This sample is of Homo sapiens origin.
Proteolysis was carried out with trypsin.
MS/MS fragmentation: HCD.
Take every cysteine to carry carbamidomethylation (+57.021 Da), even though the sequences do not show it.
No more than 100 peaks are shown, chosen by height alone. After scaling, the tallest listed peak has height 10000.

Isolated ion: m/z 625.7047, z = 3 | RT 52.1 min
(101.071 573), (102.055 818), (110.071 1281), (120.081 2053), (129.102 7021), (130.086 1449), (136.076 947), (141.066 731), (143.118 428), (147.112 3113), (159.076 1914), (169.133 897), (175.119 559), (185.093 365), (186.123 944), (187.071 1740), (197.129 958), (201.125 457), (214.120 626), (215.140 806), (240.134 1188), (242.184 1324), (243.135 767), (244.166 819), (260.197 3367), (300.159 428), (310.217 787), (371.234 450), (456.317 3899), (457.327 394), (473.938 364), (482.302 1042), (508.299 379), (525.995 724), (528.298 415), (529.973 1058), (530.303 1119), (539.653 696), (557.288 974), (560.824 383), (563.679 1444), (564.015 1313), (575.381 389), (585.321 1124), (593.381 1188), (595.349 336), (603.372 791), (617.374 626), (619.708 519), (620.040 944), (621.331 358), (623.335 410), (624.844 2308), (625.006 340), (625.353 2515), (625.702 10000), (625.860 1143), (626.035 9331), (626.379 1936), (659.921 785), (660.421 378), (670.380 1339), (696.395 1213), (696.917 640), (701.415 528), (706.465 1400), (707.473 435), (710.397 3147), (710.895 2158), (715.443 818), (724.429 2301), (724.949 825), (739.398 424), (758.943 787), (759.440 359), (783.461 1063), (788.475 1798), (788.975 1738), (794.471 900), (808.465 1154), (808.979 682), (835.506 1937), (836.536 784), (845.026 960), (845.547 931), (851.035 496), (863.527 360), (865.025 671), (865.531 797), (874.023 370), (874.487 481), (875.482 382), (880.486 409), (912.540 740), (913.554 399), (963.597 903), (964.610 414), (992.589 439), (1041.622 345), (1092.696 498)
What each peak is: 102.055 immonium E; 110.071 immonium H; 129.102 y1-H2O; 130.086 y1-NH3; 147.112 y1; 159.076 a2; 169.133 internal PV-CO; 187.071 b2; 197.129 internal PV; 215.140 internal EL-CO; 242.184 y2-H2O; 243.135 internal EL; 260.197 y2; 300.159 b3; 456.317 y4; 482.302 y8(2+); 557.288 b5; 563.679 y14(3+); 564.015 y14(3+)+i; 585.321 b10(2+); 593.381 y5; 603.372 y10(2+); 619.708 prec-H2O(3+); 620.040 prec-H2O(3+)+i; 625.702 prec(3+); 626.035 prec(3+)+i; 659.921 y11(2+); 660.421 y11(2+)+i; 670.380 b6; 706.465 y6; 707.473 y6+i; 710.397 b12(2+); 710.895 b12(2+)+i; 724.429 y12(2+); 783.461 b7; 788.475 y13(2+); 788.975 y13(2+)+i; 808.465 b14(2+); 835.506 y7; 845.026 y14(2+); 963.597 y8
Candidates: {"GELKELLEKELHPVLK": 0.99}
Modified residues: none; Molecular formula: C86H147N21O25; Error: +2.4 ppm; Intensity explained: 65%; Bonds covered: 13 of 15; From protein: Filaggrin-2 (FLG2, Q5D862); Protein positions: 31-46; Taxon: Homo sapiens; Observed mass: 1874.092 Da